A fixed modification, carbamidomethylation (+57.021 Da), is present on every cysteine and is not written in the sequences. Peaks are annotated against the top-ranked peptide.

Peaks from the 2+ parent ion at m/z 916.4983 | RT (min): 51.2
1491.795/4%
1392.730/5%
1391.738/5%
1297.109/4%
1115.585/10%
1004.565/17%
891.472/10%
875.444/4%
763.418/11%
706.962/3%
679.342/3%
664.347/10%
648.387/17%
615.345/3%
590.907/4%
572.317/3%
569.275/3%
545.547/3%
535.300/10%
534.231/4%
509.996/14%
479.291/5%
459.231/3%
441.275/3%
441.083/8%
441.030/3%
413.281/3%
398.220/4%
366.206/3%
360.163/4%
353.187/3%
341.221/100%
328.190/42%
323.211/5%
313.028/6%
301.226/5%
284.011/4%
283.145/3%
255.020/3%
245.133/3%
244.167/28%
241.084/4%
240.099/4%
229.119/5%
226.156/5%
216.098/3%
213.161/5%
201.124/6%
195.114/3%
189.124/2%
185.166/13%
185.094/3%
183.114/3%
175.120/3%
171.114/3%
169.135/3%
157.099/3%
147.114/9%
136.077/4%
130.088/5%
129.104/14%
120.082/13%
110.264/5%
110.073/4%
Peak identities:
| m/z | ion |
|---|---|
| 341.221 | y3 |
| 328.190 | b3 |
| 244.167 | y2 |
| 1004.565 | y9 |
| 648.387 | y6 |
| 129.104 | y1-18 |
| 185.166 | a2 |
| 763.418 | y7 |
| 891.472 | y8 |
| 1115.585 | y10-17 |
| 535.300 | y5 |
| 147.114 | y1 |
| 201.124 | internal-LD-28 |
| 213.161 | b2 |
| 323.211 | y3-18 |
| 130.088 | y1-17 |
| 1392.730 | y12 M+1 |
| 226.156 | y2-18 |
| 1391.738 | y12 |
| 229.119 | internal-LD |
| 110.073 | immonium H |
| 360.163 | internal-DLM |
| 572.317 | b5 |
| 245.133 | internal-LM |
| 441.275 | b4 |
| 171.114 | internal-LG |
| 195.114 | internal-PP |
| 413.281 | a4 |
Call: VLDLMQQLQDLGHPPK, 99%
Molecular formula: C81H134N22O24S
Species: Homo sapiens
Measured neutral mass: 1830.982 Da
Order taken from the database: V1-L2, G12-H13

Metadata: Source species: Homo sapiens. For these spectra the fragmentation method was HCD.